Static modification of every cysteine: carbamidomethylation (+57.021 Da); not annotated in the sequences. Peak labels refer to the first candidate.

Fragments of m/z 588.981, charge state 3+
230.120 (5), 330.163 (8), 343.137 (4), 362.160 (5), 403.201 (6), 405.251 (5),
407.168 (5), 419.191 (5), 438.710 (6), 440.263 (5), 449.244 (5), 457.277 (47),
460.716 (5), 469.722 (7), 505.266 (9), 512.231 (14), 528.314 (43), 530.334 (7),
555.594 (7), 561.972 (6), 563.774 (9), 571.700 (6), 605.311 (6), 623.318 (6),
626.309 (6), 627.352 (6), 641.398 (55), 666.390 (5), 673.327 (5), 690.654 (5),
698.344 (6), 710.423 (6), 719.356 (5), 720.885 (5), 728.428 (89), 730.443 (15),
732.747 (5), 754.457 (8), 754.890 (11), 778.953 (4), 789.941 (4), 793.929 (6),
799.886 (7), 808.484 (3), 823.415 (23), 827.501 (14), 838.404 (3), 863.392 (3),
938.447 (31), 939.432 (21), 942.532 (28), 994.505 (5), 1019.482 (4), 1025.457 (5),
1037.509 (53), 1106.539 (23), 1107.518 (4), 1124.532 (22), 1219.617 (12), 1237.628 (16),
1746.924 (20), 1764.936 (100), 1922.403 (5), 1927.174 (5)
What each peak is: 457.277: y4 | 528.314: y5 | 641.398: y6 | 728.428: y7 | 827.501: y8 | 942.532: y9 | 627.352: y11^2 | 512.231: b4 | 823.415: b6 | 938.447: b7 | 469.722: b7^2 | 1037.509: b8 | 1124.532: b9 | 1237.628: b10 | 710.423: y7-H2O | 405.251: y8-H2O^2 | 403.201: b6-H2O^2 | 460.716: b7-H2O^2 | 1019.482: b8-H2O | 1106.539: b9-H2O | 1107.518: b9-NH3 | 1219.617: b10-H2O | 1764.936: prec
Interpretation: TSHWPK[hydroxyisobutyryl]DVSLAPNVK
Estimated confidence: highly likely, 90%
Alternatives: none
Theoretical neutral mass: 1763.9206 Da
Source protein: UDP-glucuronosyltransferase 3A2 (Ugt3a2, Q8JZZ0)
Protein positions: 333-347

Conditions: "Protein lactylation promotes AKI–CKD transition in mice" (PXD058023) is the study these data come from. Biological source: Mus musculus. Experimental condition: material: kidney. The protease used was trypsin. The mass spectrometer used for acquisition was timsTOF Pro. Multiply charged fragments may be listed at their singly charged m/z, since the data were charge-deconvoluted.